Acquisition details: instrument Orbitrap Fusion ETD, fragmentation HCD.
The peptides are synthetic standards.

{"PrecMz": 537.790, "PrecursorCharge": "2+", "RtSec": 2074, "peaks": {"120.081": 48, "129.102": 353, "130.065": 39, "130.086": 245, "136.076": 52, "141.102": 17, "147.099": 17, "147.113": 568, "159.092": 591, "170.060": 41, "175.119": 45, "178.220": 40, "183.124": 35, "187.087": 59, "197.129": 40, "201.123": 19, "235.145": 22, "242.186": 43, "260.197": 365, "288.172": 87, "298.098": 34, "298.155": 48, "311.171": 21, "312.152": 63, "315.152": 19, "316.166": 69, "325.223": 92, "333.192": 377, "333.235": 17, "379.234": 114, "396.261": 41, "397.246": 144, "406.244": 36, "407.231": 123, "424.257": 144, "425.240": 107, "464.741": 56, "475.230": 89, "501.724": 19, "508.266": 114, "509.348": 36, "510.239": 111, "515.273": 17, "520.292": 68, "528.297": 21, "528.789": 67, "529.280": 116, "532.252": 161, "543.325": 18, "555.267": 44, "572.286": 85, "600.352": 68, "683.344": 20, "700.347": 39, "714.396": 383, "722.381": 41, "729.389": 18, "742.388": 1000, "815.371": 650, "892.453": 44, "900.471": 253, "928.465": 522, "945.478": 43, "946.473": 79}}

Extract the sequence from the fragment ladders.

For precursor m/z 537.790 and charge 2+: neutral mass 1073.565 Da.

y series, C-terminal residue first, counted from water plus a proton (19.018):
y1 147.113: +128.095 = K
y2 333.192: +186.079 = W
y4 543.325: +210.133 = possibly L/I + P (order not shown)
y5 600.352: +57.027 = G
y6 729.389: +129.037 = E
y7 892.453: +163.064 = Y
Last y ion to whole peptide (MH+): 182.12 = R with the terminal +26.02

b fragments, read from the N-terminus, starting with one proton (1.007):
b1 183.124: +182.117 = R with the terminal +26.02
b3 475.230: +292.106 = possibly E + Y (order not shown)
b4 532.252: +57.022 = G
b6 742.388: +210.136 = possibly L/I + P (order not shown)
b7 928.465: +186.077 = W
Last b -> MH+ - H2O (whole peptide): 128.10 = K

What the steps support is (+26)-RYEG<210.136>WK; they leave the rest open.

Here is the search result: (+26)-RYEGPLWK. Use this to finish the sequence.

- PL: calculated 210.137, observed 210.136
Calculated mass 1073.566 Da; observed 1073.565 Da.

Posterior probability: 85%
Matched peaks:
147.113  y1+ +K
333.192  y2+ +W
543.325  y4+ +PL
600.352  y5+ +G
729.389  y6+ +E
892.453  y7+ +Y
183.124  b1+ +(+26)-R
475.230  b3+ +YE
532.252  b4+ +G
315.152  b5++ +P
742.388  b6+ +L
928.465  b7+ +W
464.741  b7++
129.102  y1-H2O+
130.086  y1-NH3+
316.166  y2-NH3+
714.396  a6+
900.471  a7+
528.789  parent-H2O++
529.280  parent-NH3++
136.076  immonium Y
159.092  immonium W